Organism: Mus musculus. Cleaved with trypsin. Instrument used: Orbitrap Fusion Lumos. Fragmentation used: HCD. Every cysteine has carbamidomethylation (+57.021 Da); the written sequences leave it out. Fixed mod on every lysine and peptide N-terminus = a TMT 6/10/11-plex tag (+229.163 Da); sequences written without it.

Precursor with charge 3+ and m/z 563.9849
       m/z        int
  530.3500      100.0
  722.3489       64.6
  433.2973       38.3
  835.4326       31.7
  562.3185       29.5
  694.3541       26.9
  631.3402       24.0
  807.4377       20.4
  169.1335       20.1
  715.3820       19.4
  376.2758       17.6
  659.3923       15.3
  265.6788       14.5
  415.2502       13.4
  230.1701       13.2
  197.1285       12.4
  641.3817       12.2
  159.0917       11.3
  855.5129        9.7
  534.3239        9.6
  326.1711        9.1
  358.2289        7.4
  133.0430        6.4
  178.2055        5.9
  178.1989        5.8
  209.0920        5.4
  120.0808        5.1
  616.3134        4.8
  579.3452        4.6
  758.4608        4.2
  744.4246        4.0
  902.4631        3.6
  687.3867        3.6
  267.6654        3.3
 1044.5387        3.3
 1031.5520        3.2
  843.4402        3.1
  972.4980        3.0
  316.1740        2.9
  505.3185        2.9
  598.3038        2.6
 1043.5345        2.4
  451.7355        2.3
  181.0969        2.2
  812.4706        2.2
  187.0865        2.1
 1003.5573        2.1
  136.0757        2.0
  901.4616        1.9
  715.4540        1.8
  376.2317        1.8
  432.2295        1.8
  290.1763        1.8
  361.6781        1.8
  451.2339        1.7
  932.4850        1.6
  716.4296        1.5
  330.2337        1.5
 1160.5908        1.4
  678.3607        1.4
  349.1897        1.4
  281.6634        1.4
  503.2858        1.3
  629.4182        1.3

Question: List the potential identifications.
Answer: QGFCIPVEPGK
Certainty: 99%

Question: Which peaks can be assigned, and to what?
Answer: 120.0808 -> immonium F; 133.0430 -> immonium C(cam); 169.1335 -> internal PV-CO; 197.1285 -> internal PV; 230.1701 -> intact tag; 265.6788 -> y3 2+; 326.1711 -> internal PVE; 330.2337 -> a1; 358.2289 -> b1; 376.2758 -> y1; 415.2502 -> b2; 433.2973 -> y2; 530.3500 -> y3; 534.3239 -> a3; 562.3185 -> b3; 641.3817 -> y4-H2O; 659.3923 -> y4; 694.3541 -> a4; 722.3489 -> b4; 758.4608 -> y5; 807.4377 -> a5; 835.4326 -> b5; 855.5129 -> y6; 932.4850 -> b6; 1003.5573 -> a7; 1031.5520 -> b7; 1160.5908 -> b8

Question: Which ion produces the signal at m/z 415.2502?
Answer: The signal at m/z 415.2502 corresponds to b2, namely the first 2 residues (QG), charge 1+.

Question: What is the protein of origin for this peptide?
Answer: Long-chain fatty acid transport protein 5 (Slc27a5, Q4LDG0), residues 480 to 490.

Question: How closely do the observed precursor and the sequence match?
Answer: The error is +0.2 ppm relative to the theoretical m/z of 563.9848.

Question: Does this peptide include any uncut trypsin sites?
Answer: It has none.